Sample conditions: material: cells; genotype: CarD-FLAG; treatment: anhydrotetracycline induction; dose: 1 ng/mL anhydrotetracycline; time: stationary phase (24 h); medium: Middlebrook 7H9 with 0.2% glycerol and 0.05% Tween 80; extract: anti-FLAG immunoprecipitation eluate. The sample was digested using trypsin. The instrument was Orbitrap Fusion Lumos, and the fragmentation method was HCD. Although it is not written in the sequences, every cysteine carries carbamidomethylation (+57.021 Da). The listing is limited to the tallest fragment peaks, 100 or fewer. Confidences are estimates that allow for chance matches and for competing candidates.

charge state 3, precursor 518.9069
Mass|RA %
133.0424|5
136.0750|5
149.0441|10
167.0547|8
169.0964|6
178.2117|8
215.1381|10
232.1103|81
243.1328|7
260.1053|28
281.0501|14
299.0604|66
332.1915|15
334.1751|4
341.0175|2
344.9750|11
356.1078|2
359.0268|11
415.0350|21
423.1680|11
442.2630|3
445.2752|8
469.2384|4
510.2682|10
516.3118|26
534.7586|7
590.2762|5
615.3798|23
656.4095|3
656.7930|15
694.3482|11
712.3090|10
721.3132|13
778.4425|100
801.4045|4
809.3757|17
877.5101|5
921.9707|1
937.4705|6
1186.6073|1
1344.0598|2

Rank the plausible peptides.
#1 IEDEMKDGGYELR (0.99)

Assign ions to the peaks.
809.3757 → y7
656.7930 → y11(2+)
721.3132 → y12(2+)
694.3482 → y6
215.1381 → a2
712.3090 → y12-H2O(2+)
534.7586 → y9(2+)
243.1328 → b2
937.4705 → y8
136.0750 → immonium Y
590.2762 → y10-H2O(2+)
469.2384 → y8(2+)
Further peaks fit a co-eluting peptide: CVYVAIGQK, charge 2, m/z 519.28; its peaks: b2 260.1053, y3 332.1915, b3 423.1680, y4 445.2752, y5 516.3118, y6 615.3798, y7 778.4425, y8 877.5101